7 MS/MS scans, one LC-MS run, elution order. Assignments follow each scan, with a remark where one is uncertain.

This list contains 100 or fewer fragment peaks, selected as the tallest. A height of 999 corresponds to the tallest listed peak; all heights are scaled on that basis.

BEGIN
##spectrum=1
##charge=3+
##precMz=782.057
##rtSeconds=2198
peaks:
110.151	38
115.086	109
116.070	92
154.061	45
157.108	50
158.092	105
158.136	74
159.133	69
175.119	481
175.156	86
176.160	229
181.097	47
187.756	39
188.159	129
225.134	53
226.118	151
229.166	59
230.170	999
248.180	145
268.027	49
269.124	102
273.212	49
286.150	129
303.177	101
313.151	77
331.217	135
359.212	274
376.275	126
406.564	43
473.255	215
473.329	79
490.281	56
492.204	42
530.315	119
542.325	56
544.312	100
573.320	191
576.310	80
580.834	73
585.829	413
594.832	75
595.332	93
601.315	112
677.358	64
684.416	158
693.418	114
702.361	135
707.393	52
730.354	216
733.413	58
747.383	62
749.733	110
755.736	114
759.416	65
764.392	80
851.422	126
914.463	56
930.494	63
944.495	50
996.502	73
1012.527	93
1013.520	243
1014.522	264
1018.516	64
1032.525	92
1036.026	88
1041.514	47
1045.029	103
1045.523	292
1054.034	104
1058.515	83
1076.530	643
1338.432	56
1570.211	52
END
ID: (tmt)-ENQEK(tmt)T(ph)PQSSTSSVQR, probability 99%
Chemical formula: C87[13C]8H161N26[15N]2O38P
Bonds covered: 12 of 15
Observed mass: 2343.149 Da
Labelled peaks: 230.170 = intact tag, 1076.530 = y10, 175.119 = y1, 585.829 = b6-98^2+, 359.212 = b1, 730.354 = b4, 473.255 = b2, 573.320 = a3, 331.217 = a1, 702.361 = a4, 286.150 = y2-17, 851.422 = y8, 601.315 = b3, 158.092 = y1-17, 303.177 = y2, 544.312 = b5^2+, 1058.515 = y10-18, 764.392 = y7, 576.310 = y5, 313.151 = int PQS, 677.358 = y6, 157.108 = y1-18, 944.495 = y15-98^2+

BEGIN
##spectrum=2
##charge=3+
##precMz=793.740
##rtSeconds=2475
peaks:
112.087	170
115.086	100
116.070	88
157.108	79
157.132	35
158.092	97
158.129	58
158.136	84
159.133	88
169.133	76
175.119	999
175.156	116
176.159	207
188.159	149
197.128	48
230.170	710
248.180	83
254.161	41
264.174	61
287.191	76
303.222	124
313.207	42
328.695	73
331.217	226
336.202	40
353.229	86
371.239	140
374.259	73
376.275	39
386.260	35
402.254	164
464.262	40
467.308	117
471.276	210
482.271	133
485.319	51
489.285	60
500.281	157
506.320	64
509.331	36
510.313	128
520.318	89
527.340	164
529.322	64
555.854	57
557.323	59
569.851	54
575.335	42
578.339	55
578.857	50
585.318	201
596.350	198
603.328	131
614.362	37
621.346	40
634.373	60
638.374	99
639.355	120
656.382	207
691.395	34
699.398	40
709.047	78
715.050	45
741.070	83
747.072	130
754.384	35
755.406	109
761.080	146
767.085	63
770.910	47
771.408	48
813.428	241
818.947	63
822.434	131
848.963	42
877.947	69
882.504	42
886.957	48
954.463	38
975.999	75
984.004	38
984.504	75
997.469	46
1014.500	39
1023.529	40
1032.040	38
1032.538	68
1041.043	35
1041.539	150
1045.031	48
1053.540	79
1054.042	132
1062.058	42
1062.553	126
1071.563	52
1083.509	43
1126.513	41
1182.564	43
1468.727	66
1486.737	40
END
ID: (tmt)-RTAS(ph)NPK(tmt)VENEDEPVR, probability 50%; alternatively (tmt)-RT(ph)ASNPK(tmt)VENEDEPVR, probability 40%
Positional isomers that this scan does not fully resolve.
Observed mass: 2378.198 Da
Labelled peaks (top candidate): 175.119 = y1, 230.170 = intact tag, 112.087 = imm(R-17), 500.281 = y4, 761.080 = precursor-98^3+, 371.239 = y3, 482.271 = y4-18, 158.092 = y1-17, 353.229 = y3-18, 157.108 = y1-18, 771.408 = y11^2+ iso1, 770.910 = y11^2+, 997.469 = y15^2+

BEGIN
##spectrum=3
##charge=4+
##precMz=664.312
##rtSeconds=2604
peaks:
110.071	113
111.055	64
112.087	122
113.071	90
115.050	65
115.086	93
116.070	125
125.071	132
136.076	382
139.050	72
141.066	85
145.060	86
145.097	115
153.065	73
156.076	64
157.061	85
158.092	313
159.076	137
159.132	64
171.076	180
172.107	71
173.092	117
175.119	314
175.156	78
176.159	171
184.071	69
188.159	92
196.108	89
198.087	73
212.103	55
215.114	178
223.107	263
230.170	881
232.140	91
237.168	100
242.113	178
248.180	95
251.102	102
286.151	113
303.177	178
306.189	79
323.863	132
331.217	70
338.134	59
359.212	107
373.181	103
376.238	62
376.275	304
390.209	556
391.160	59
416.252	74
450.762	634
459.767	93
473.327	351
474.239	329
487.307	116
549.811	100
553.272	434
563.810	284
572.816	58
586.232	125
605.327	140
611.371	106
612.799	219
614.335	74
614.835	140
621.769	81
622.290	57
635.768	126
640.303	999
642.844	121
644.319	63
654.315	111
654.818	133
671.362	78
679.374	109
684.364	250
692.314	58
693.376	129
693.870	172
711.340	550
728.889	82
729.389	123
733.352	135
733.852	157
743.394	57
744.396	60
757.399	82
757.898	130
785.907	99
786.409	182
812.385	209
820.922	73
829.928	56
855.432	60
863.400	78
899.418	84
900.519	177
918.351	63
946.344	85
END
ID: (tmt)-EDK(tmt)S(ph)PETGTAGGSSTASYSAGR, probability 98%
Chemical formula: C100[13C]8H175N28[15N]2O45P
Bonds covered: 13 of 21
Observed mass: 2653.219 Da
Labelled peaks: 640.303 = y6, 230.170 = intact tag, 450.762 = b4-98^2+, 390.209 = y4, 711.340 = y7, 553.272 = y5, 136.076 = imm(Y), 474.239 = b2, 175.119 = y1, 158.092 = y1-17, 563.810 = b6-98^2+, 223.107 = int SY-28, 612.799 = b6^2+, 812.385 = y8, 786.409 = b12-98^2+ iso1, 215.114 = y2-17, 303.177 = y3, 900.519 = b4-98, 733.852 = b9-18^2+ iso1, 159.076 = int TG, 733.352 = b9-18^2+, 654.818 = b7-18^2+ iso1, 757.898 = b11-98^2+ iso1, 729.389 = b10-98^2+ iso1, 112.087 = imm(R-17), 642.844 = b8-98^2+, 173.092 = int TA, 145.097 = int TA-28, 286.151 = y3-17, 654.315 = b7-18^2+, 359.212 = b1, 373.181 = y4-17, 251.102 = int SY, 785.907 = b12-98^2+, 232.140 = y2, 145.060 = int GS, 141.066 = int TG-18, 899.418 = y9, 728.889 = b10-98^2+, 757.399 = b11-98^2+, 614.335 = b7-98^2+, 416.252 = b3^2+, 331.217 = a1, 115.050 = int GG, 338.134 = int SYS, 622.290 = y6-18

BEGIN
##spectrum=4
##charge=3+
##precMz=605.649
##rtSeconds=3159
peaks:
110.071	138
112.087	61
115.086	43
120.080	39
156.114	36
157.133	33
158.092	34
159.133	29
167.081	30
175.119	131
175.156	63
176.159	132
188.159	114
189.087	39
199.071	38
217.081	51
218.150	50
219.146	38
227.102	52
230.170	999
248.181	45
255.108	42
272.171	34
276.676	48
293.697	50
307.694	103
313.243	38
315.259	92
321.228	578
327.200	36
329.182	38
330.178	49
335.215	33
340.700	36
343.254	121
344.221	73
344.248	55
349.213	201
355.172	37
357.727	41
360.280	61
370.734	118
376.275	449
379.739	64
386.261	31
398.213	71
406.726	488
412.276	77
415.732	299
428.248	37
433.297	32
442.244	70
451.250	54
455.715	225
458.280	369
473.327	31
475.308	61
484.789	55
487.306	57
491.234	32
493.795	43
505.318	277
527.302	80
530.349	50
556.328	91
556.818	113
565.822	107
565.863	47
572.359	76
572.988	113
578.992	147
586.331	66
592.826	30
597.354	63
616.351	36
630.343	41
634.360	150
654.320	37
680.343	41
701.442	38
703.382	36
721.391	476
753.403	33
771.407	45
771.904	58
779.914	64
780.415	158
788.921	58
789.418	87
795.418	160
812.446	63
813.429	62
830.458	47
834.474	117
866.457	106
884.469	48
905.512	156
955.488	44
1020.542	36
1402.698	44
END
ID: (tmt)-IDRT(ph)DAISEEK(tmt), probability 99%
Chemical formula: C68[13C]8H130N17[15N]2O29P
Bonds covered: 10 of 10
Observed mass: 1813.925 Da
Labelled peaks: 230.170 = intact tag, 406.726 = b5-98^2+, 721.391 = y4, 376.275 = y1, 458.280 = b2, 505.318 = y2, 455.715 = b5^2+, 349.213 = b4-98^2+, 905.512 = y6, 634.360 = y3, 343.254 = b1, 834.474 = y5, 572.988 = precursor-98^3+, 307.694 = b3^2+, 315.259 = a1, 442.244 = b6-98^2+, 812.446 = b5-98, 597.354 = b3-17, 112.087 = imm(R-17), 487.306 = y2-18, 630.343 = y9-98^2+, 703.382 = y4-18, 616.351 = y3-18, 1020.542 = y7, 491.234 = b6^2+

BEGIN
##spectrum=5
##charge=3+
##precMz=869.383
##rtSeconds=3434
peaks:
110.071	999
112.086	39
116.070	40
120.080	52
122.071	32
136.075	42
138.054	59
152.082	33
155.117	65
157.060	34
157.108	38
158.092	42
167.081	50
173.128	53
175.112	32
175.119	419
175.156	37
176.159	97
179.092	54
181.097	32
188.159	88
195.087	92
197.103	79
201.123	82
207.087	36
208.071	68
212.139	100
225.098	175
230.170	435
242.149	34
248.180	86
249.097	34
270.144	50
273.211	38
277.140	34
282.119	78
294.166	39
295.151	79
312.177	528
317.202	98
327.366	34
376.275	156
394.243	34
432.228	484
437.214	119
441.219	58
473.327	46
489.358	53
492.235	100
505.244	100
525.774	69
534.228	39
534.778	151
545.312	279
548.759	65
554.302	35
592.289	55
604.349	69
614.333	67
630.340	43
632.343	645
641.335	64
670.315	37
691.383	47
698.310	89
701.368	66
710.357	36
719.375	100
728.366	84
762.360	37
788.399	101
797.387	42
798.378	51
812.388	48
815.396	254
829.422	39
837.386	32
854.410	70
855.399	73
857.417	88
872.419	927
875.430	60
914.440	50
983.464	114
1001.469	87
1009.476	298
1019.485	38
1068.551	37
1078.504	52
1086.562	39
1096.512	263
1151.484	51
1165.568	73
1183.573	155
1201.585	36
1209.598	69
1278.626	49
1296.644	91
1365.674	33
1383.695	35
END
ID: (tmt)-SDLSSS(ph)SGSLS(ph)LSHGSSSLEHR, probability 40%; alternatively (tmt)-SDLSSSS(ph)GSLS(ph)LSHGSSSLEHR, probability 30%; alternatively (tmt)-SDLSSSSGS(ph)LS(ph)LSHGSSSLEHR, probability 10%; alternatively (tmt)-SDLSSS(ph)SGS(ph)LSLSHGSSSLEHR, probability 10%
Positional isomers that this scan does not fully resolve.
Observed mass: 2605.127 Da
Labelled peaks (top candidate): 110.071 = imm(H), 872.419 = y8, 632.343 = b4, 312.177 = y2, 432.228 = b2, 230.170 = intact tag, 175.119 = y1, 1009.476 = y9, 545.312 = b3, 1096.512 = y10, 815.396 = y7, 225.098 = int SH, 788.399 = b6-98, 505.244 = y9^2+, 719.375 = b5, 317.202 = b1, 195.087 = int HG, 728.366 = y6, 201.123 = int LS, 295.151 = y2-17, 197.103 = int SH-28, 282.119 = int SHG, 855.399 = y8-17, 854.410 = y8-18, 1209.598 = y11, 604.349 = a4, 614.333 = b4-18, 701.368 = b5-18, 548.759 = y10^2+, 641.335 = y5, 875.430 = b7-98, 441.219 = y3, 173.128 = int LS-28, 1078.504 = y10-18, 798.378 = y7-17, 1278.626 = y12-98, 691.383 = a5, 797.387 = y7-18, 158.092 = y1-17, 294.166 = y2-18, 112.086 = imm(R-17), 1019.485 = b9-98, 157.108 = y1-18, 710.357 = y6-18, 207.087 = int SH-18, 554.302 = y4

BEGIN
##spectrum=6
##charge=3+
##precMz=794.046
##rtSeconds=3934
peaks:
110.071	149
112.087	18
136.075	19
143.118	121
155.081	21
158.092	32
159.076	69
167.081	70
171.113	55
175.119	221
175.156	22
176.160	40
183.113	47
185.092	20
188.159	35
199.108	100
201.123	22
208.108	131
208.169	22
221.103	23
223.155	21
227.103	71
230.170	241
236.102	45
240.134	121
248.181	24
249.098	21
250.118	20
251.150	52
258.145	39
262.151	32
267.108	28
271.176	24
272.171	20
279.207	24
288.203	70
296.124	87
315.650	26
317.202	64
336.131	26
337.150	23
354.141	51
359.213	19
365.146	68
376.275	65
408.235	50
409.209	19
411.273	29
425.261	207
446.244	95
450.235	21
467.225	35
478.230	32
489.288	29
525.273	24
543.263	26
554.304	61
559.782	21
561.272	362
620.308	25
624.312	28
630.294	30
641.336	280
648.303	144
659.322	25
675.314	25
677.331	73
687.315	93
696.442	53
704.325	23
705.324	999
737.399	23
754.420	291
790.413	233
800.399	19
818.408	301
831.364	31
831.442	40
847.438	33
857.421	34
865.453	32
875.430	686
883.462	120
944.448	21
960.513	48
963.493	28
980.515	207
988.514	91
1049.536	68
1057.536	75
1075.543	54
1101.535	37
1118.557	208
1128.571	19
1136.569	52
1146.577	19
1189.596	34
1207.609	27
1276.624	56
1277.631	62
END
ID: (tmt)-SEDSGIGLSASS(ph)PELSEHLR, probability 98%
Chemical formula: C93[13C]4H160N26[15N]O40P
Bonds covered: 18 of 19
Observed mass: 2379.116 Da
Labelled peaks: 705.324 = b5, 875.430 = b7, 561.272 = b3, 818.408 = b6, 754.420 = y6, 641.336 = y5, 230.170 = intact tag, 790.413 = a6, 175.119 = y1, 980.515 = y8, 425.261 = y3, 110.071 = imm(H), 648.303 = b4, 143.118 = int GI-28, 240.134 = int SGI-18, 883.462 = y7, 199.108 = int PE-28, 446.244 = b2, 687.315 = b5-18, 988.514 = b8, 1057.536 = b9-18, 677.331 = a5, 227.103 = int PE, 288.203 = y2, 159.076 = int SA, 1049.536 = y9-98, 317.202 = b1, 554.304 = y4, 171.113 = int GI, 1075.543 = b9, 1136.569 = y10-98, 251.150 = int HL, 354.141 = int SEH, 408.235 = y3-17, 960.513 = a8, 183.113 = int LS-18, 258.145 = int SGI, 467.225 = int LSEH, 857.421 = b7-18, 847.438 = a7, 158.092 = y1-17, 865.453 = y7-18, 630.294 = b4-18, 624.312 = y5-17, 267.108 = int EH, 963.493 = y8-17, 1207.609 = y11-98, 336.131 = int SEH-18, 543.263 = b3-18, 620.308 = a4, 525.273 = y9-98^2+, 271.176 = y2-17, 737.399 = y6-17, 201.123 = int LS, 223.155 = int HL-28, 249.098 = int EH-18, 1146.577 = b10, 800.399 = b6-18, 1128.571 = b10-18, 112.087 = imm(R-17)

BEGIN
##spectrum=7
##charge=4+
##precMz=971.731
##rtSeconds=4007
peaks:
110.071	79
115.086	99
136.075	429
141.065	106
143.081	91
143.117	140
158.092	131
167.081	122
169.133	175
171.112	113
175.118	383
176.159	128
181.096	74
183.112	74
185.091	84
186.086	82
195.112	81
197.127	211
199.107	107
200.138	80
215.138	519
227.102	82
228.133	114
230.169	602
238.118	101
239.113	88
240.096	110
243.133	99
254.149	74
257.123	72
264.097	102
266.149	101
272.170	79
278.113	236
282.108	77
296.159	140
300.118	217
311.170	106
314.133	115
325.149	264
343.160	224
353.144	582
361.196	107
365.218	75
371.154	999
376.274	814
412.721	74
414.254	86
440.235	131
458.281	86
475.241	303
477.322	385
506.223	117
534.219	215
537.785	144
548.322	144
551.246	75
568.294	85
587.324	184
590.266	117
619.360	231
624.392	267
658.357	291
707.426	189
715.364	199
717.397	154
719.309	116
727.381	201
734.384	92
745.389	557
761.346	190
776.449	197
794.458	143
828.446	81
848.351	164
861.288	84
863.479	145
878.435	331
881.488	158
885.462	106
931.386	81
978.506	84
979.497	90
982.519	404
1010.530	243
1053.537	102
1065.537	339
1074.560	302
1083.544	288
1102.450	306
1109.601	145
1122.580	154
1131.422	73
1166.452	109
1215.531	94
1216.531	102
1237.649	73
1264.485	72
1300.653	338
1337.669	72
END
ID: (tmt)-VEEASPPAVQQPTDPAS(ph)PTVATTPEPVGSDAGDK(tmt), probability 40%; alternatively (tmt)-VEEASPPAVQQPTDPASPTVATT(ph)PEPVGSDAGDK(tmt), probability 20%; alternatively (tmt)-VEEASPPAVQQPT(ph)DPASPTVATTPEPVGSDAGDK(tmt), probability 20%; alternatively (tmt)-VEEASPPAVQQPTDPASPT(ph)VATTPEPVGSDAGDK(tmt), probability 5%; alternatively other, probability 15%
Positional isomers that this scan does not fully resolve.
Observed mass: 3882.895 Da
Labelled peaks (top candidate): 376.274 = y1, 230.169 = intact tag, 745.389 = b5, 1300.653 = y11, 878.435 = y7, 1074.560 = y9, 658.357 = b4, 1010.530 = b8, 619.360 = y4, 727.381 = b5-18, 587.324 = b3, 717.397 = a5, 1109.601 = b9, 548.322 = y3, 537.785 = y9^2+, 314.133 = int PTD, 266.149 = y3-17^2+, 734.384 = y5, 458.281 = b2, 365.218 = int PPAV, 254.149 = int PVG, 1237.649 = b10

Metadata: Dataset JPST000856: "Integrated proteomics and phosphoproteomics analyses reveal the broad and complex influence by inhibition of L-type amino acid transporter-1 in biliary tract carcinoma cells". Taxonomy: Homo sapiens. Proteolytic enzyme: trypsin. MS/MS acquired on Q Exactive.